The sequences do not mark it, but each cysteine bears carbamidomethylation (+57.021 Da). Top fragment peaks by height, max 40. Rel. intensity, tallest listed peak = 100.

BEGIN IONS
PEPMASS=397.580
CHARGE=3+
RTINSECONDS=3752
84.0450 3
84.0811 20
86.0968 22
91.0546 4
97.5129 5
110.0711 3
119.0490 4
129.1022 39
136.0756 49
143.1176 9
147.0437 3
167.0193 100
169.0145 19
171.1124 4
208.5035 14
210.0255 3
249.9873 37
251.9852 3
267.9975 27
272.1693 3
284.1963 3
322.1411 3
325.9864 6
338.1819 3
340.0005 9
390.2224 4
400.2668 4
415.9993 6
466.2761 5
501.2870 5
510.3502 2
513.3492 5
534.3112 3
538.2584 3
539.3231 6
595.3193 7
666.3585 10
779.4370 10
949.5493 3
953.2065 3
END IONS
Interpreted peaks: 466.2761 [y3]; 595.3193 [y4]; 666.3585 [y5]; 779.4370 [y6]; 390.2224 [y6 2+]; 949.5493 [y8]; 539.3231 [y9 2+]; 129.1022 [y1-H2O]; 284.1963 [int GIL]; 84.0450 [Imm-E-H2O]; 84.0811 [Imm-K-NH3]; 86.0968 [Imm-L/I]; 136.0756 [Imm-Y]
Best match: LKGILAEYRK, 99%
Mods: none; Theoretical neutral mass: 1189.7183 Da; Explained intensity: 38%; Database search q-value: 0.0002; Measured neutral mass: 1189.718 Da

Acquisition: Species in the dataset: Leishmania tarentolae and Trypanosoma cruzi cruzi. Proteins were proteolysed with trypsin. Mass spectrometer: Q Exactive.